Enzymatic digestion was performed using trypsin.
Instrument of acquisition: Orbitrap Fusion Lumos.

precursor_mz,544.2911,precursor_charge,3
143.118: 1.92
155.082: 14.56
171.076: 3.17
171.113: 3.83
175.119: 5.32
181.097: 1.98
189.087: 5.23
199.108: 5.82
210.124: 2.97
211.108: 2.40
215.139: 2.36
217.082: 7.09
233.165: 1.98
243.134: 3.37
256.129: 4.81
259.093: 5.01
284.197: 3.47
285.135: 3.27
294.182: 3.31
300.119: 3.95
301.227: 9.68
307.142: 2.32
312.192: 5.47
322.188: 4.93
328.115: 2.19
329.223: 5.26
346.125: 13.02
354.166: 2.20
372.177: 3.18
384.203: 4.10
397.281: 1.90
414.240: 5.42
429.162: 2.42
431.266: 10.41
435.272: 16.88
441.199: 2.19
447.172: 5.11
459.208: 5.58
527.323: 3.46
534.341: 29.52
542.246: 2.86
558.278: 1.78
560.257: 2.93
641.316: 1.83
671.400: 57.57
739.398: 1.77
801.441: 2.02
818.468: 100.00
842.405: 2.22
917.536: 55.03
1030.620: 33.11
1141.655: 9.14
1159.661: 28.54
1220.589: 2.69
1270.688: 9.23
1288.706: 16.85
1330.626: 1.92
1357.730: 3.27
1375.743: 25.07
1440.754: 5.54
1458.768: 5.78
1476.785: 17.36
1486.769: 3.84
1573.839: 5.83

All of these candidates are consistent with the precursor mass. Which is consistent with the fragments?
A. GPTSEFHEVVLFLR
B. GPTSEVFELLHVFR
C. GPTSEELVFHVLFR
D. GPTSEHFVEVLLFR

C. Compare the matched b and y ions: 9 for A, 10 for B, 15 for C and 10 for D.

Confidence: high
Peaks accounted for:
b2	155.082
int TS-H2O	171.076
int PT-CO	171.113
y1	175.119
int PT-H2O	181.097
int TS	189.087
int PT	199.108
int EL-CO	215.139
int SE	217.082
int EL	243.134
b3	256.129
int EE	259.093
int FH	285.135
y2	322.188
int SEE-H2O	328.115
int SEE	346.125
int EEL-H2O	354.166
int EEL	372.177
int VFH	384.203
y3	435.272
int TSEE	447.172
int SEEL	459.208
y4	534.341
y5	671.400
y6-NH3	801.441
y6	818.468
y7	917.536
y8	1030.620
y9-H2O	1141.655
y9	1159.661
y10-H2O	1270.688
y10	1288.706
y11-H2O	1357.730
y11	1375.743
y12-H2O	1458.768
y12	1476.785
y13	1573.839